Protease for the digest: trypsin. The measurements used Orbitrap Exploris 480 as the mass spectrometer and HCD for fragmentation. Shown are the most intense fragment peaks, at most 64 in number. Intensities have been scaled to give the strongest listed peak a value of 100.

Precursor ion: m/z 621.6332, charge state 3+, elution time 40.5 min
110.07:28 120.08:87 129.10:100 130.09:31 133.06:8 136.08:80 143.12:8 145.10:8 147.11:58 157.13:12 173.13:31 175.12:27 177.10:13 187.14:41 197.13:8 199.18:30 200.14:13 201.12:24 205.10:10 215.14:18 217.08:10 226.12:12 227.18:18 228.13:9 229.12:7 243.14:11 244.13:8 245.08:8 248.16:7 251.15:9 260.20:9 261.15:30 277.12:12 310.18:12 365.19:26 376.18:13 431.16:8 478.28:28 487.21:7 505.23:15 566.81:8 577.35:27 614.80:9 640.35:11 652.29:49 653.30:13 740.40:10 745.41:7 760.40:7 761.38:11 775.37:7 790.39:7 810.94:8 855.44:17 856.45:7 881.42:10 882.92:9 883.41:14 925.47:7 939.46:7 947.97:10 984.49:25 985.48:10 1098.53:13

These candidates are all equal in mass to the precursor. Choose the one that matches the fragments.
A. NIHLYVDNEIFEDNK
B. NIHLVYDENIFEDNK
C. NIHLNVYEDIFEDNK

It's B: NIHLVYDENIFEDNK. Tally of matched b and y ions: 11 for A, 13 for B and 9 for C.

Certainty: high
Peaks accounted for:
| m/z | ion |
|---|---|
| 147.11 | y1 |
| 261.15 | y2 |
| 376.18 | y3 |
| 505.23 | y4 |
| 652.29 | y5 |
| 228.13 | b2 |
| 365.19 | b3 |
| 478.28 | b4 |
| 577.35 | b5 |
| 740.40 | b6 |
| 855.44 | b7 |
| 984.49 | b8 |
| 1098.53 | b9 |
| 129.10 | y1-H2O |
| 130.09 | y1-NH3 |
| 244.13 | y2-NH3 |
| 487.21 | y4-H2O |
| 200.14 | a2 |
| 217.08 | int DE-CO |
| 245.08 | int DE |
| 251.15 | int IH |
| 277.12 | int FE |
| 110.07 | H immonium |
| 120.08 | F immonium |
| 136.08 | Y immonium |